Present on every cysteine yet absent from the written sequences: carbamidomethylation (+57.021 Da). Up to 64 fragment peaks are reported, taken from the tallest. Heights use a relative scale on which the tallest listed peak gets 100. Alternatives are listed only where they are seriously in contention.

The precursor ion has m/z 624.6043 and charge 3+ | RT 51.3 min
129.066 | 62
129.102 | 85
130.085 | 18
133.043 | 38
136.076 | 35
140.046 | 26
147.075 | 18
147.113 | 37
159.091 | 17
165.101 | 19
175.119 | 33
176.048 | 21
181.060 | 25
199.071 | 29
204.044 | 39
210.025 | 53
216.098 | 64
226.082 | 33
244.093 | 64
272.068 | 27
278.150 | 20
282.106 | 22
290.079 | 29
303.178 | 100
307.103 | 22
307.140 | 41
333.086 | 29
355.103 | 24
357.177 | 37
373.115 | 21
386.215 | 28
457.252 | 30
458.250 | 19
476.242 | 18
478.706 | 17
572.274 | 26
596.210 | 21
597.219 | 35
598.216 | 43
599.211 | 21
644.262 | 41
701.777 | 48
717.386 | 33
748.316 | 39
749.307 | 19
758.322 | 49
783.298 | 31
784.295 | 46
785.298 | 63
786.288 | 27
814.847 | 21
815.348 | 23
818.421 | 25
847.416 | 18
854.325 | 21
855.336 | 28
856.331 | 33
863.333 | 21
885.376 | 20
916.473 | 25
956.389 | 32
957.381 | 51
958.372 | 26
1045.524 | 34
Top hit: NELLDSEDAHNSEDQR (99%)
Molecular formula: C73H114N24O34; Explained intensity: 29%; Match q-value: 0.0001; Taxon: Nematostella vectensis; Residues whose order the peaks leave open: N1-E2, S6-D8, N11-D14
Peak labels:
129.066 | 62 <n/a>
129.102 | 85 <n/a>
130.085 | 18 <n/a>
133.043 | 38 <n/a>
136.076 | 35 <n/a>
140.046 | 26 <n/a>
147.075 | 18 <n/a>
147.113 | 37 <n/a>
159.091 | 17 <n/a>
165.101 | 19 <n/a>
175.119 | 33 <y1>
176.048 | 21 <n/a>
181.060 | 25 <n/a>
199.071 | 29 <n/a>
204.044 | 39 <n/a>
210.025 | 53 <n/a>
216.098 | 64 <a2>
226.082 | 33 <b2-18>
244.093 | 64 <b2>
272.068 | 27 <n/a>
278.150 | 20 <n/a>
282.106 | 22 <n/a>
290.079 | 29 <n/a>
303.178 | 100 <y2>
307.103 | 22 <n/a>
307.140 | 41 <n/a>
333.086 | 29 <n/a>
355.103 | 24 <n/a>
357.177 | 37 <b3>
373.115 | 21 <n/a>
386.215 | 28 <n/a>
457.252 | 30 <n/a>
458.250 | 19 <n/a>
476.242 | 18 <n/a>
478.706 | 17 <y8(2+)>
572.274 | 26 <n/a>
596.210 | 21 <n/a>
597.219 | 35 <n/a>
598.216 | 43 <n/a>
599.211 | 21 <n/a>
644.262 | 41 <y11(2+)>
701.777 | 48 <y12(2+)>
717.386 | 33 <n/a>
748.316 | 39 <y6>
749.307 | 19 <y13-18(2+)>
758.322 | 49 <y13(2+)>
783.298 | 31 <n/a>
784.295 | 46 <n/a>
785.298 | 63 <n/a>
786.288 | 27 <n/a>
814.847 | 21 <y14(2+)>
815.348 | 23 <y14(2+) M+1>
818.421 | 25 <n/a>
847.416 | 18 <n/a>
854.325 | 21 <n/a>
855.336 | 28 <n/a>
856.331 | 33 <n/a>
863.333 | 21 <n/a>
885.376 | 20 <y7>
916.473 | 25 <n/a>
956.389 | 32 <n/a>
957.381 | 51 <n/a>
958.372 | 26 <n/a>
1045.524 | 34 <n/a>

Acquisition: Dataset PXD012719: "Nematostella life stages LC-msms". The sample was obtained from Nematostella vectensis. Digestion was done with trypsin. The instrument in this experiment was Q Exactive; ions were fragmented by HCD.